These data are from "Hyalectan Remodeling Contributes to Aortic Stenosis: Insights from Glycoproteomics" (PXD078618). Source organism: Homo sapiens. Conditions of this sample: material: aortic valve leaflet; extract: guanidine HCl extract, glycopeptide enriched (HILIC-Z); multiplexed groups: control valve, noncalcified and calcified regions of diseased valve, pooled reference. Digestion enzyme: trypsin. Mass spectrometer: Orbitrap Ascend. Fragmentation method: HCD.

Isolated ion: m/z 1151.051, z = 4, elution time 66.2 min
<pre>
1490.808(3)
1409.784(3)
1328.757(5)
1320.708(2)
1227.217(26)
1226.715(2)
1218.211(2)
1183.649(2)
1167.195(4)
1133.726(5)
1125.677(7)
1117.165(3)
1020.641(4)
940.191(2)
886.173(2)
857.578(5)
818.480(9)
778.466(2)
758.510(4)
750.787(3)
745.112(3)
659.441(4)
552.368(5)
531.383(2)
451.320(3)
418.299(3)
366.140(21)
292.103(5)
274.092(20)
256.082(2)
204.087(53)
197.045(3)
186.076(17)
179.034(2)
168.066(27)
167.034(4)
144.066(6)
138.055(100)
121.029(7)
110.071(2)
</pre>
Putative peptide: (tmtpro)-LLQVVYLHSNNITK(tmtpro) with an N-glycan of about 2351 Da, composition not settled
How sure: fairly confident
Neutral mass: 4600.175 Da
Annotated peaks:
m/z 138.055: HexNAc fragment
m/z 204.087: HexNAc
m/z 168.066: HexNAc-2H2O
m/z 1227.217: Y1++
m/z 366.140: HexHexNAc
m/z 186.076: HexNAc-H2O
m/z 818.480: Y1+++
m/z 1125.677: Y0++
m/z 144.066: HexNAc fragment
m/z 857.578: b5
m/z 1133.726: b7
m/z 552.368: y2
m/z 1328.757: Y2++
m/z 758.510: b4
m/z 1020.641: b6
m/z 659.441: b3
m/z 1409.784: Y3++
m/z 750.787: Y0+++
m/z 1490.808: Y4++
m/z 451.320: y1
m/z 418.299: b1
m/z 531.383: b2
m/z 940.191: Y3+++
m/z 886.173: Y2+++
m/z 110.071: imm. H